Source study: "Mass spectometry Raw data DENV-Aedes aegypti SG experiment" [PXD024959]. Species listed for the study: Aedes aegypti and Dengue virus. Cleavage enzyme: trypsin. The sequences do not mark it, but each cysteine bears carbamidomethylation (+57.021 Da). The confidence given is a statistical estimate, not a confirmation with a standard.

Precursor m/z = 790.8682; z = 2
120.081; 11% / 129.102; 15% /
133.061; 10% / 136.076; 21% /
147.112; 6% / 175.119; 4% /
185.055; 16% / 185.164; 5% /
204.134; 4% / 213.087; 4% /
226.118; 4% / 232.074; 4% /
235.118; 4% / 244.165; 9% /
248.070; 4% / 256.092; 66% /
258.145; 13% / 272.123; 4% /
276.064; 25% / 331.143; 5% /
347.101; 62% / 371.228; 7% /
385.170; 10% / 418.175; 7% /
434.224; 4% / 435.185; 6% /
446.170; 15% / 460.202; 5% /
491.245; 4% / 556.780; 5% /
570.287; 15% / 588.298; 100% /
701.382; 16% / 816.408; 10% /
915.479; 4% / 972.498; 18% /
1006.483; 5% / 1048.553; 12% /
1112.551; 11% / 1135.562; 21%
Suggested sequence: DCAVYGVDIPGTEGK (prob. 99%)
Molecular formula: C67H105N17O25S; Theoretical neutral mass: 1579.7188 Da; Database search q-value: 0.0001; Measured neutral mass: 1579.722 Da; Residues the ladder does not order: D1-C2, T12-E13
Assignments: {"y1-H2O": 129.102, "immonium Y": 136.076, "y1": 147.112, "y2": 204.134, "int(CA)": 232.074, "a2": 248.070, "int(GVD)": 272.123, "b2": 276.064, "int(CAV)": 331.143, "b3": 347.101, "int(PGTE)": 385.170, "a4": 418.175, "y4": 434.224, "int(YGVD)": 435.185, "b4": 446.170, "y5": 491.245, "y6-H2O": 570.287, "y6": 588.298, "y7": 701.382, "y8": 816.408, "y9": 915.479, "y10": 972.498, "y11": 1135.562}